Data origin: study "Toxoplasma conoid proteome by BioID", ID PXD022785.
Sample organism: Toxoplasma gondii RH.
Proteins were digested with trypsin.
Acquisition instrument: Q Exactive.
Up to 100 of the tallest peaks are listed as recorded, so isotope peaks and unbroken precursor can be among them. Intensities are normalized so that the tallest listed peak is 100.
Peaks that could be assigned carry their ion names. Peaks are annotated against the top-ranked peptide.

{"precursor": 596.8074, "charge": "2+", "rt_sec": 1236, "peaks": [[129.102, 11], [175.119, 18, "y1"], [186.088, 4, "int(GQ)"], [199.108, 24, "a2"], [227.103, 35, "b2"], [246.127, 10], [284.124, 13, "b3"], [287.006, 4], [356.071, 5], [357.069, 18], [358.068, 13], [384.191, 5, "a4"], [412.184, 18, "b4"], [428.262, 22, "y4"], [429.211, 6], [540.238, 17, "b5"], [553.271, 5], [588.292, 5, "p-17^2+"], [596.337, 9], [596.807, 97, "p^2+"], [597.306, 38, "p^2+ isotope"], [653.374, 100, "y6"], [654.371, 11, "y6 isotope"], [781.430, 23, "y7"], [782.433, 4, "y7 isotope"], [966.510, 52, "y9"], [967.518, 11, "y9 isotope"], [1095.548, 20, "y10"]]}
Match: PEGQQPQGPVR, 0.99
Modified residues: none
Precursor error: +0.5 ppm
Explained intensity: 86%
Cleavages seen: 7 of 10
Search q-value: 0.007
Protein's organism: Toxoplasma gondii